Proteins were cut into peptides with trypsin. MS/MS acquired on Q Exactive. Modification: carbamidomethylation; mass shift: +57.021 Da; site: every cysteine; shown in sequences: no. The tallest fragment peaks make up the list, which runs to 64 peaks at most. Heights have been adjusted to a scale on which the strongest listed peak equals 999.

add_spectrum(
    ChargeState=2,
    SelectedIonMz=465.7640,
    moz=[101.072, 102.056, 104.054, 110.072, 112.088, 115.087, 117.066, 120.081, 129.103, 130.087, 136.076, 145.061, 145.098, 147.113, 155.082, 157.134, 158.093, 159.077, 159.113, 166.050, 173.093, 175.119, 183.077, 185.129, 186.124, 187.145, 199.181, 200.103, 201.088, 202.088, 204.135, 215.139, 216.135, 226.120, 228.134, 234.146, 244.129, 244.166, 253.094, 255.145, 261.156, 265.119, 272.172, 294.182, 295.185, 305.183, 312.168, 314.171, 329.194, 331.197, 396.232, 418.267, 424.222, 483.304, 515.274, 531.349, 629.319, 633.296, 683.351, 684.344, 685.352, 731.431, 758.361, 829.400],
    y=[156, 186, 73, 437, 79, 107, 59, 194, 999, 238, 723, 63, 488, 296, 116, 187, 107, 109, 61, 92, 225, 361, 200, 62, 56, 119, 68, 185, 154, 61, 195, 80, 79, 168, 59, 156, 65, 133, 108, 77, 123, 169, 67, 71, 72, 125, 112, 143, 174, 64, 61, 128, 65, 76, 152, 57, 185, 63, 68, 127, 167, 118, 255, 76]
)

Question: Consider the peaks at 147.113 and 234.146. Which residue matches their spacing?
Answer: With a residue mass of 87.032, serine (S) matches the gap of 87.033.

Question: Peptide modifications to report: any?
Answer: The answer is no.

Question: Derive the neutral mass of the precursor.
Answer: 929.513 Da, from (m/z − 1.00728) × 2.

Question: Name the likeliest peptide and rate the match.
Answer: AQAEILASK
Confidence: 99%
Alternative assignments: n/a

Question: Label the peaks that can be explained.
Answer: Imm-Q = 101.072 | Imm-E = 102.056 | y1-H2O = 129.103 | y1-NH3 = 130.087 | y1 = 147.113 | b2-NH3 = 183.077 | b2 = 200.103 | y2-H2O = 216.135 | y2 = 234.146 | y3 = 305.183 | y4 = 418.267 | y5 = 531.349 | y7 = 731.431

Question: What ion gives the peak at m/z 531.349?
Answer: That's y5 at m/z 531.349, in other words the last 5 residues (ILASK), charge 1+.

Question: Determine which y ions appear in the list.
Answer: y1, y2, y3, y4, y5 and y7.